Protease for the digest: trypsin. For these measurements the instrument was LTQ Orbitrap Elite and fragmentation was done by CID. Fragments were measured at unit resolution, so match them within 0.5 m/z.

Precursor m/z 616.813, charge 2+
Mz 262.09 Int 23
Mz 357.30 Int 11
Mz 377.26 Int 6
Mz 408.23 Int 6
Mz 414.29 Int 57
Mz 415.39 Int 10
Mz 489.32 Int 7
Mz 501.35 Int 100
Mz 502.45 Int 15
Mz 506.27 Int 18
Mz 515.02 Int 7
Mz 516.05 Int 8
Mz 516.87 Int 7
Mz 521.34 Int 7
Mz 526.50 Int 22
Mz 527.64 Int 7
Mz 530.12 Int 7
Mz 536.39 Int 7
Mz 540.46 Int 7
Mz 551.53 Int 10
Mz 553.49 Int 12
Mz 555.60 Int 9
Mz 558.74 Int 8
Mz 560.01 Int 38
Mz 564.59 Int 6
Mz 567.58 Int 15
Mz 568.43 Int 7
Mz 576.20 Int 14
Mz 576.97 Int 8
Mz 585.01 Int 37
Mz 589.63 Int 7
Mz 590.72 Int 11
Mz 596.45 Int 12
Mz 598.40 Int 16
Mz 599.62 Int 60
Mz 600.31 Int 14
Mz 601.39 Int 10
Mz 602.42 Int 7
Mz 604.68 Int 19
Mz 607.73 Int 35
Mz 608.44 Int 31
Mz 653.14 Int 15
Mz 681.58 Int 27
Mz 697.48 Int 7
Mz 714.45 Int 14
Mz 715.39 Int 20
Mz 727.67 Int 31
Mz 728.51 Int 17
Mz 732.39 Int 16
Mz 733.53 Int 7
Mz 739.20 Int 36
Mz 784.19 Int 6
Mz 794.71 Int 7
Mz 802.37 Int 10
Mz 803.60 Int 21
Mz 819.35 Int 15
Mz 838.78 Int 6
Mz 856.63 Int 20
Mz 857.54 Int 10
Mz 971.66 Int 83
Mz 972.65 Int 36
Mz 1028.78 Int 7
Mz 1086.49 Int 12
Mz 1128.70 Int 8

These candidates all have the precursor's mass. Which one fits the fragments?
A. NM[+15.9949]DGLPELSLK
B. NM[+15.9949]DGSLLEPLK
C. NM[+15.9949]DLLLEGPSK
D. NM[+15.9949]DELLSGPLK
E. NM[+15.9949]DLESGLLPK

NM[+15.9949]DELLSGPLK, listed as D. Matched b and y ions stand at 7 for A, 9 for B, 7 for C, 13 for D and 8 for E.

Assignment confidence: 0.99
Labelled peaks:
* 262.09 = b_2
* 357.30 = y_3
* 377.26 = b_3
* 414.29 = y_4
* 415.39 = y_4 isotope
* 489.32 = b_4-NH3
* 501.35 = y_5
* 502.45 = y_5 isotope
* 506.27 = b_4
* 560.01 = y_10++
* 596.45 = y_6-H2O
* 607.73 = parent-H2O++
* 714.45 = b_6-H2O
* 715.39 = b_6-NH3
* 727.67 = y_7
* 728.51 = y_7 isotope
* 732.39 = b_6
* 733.53 = b_6 isotope
* 802.37 = b_7-NH3
* 819.35 = b_7
* 856.63 = y_8
* 857.54 = y_8 isotope
* 971.66 = y_9
* 972.65 = y_9 isotope
* 1086.49 = b_10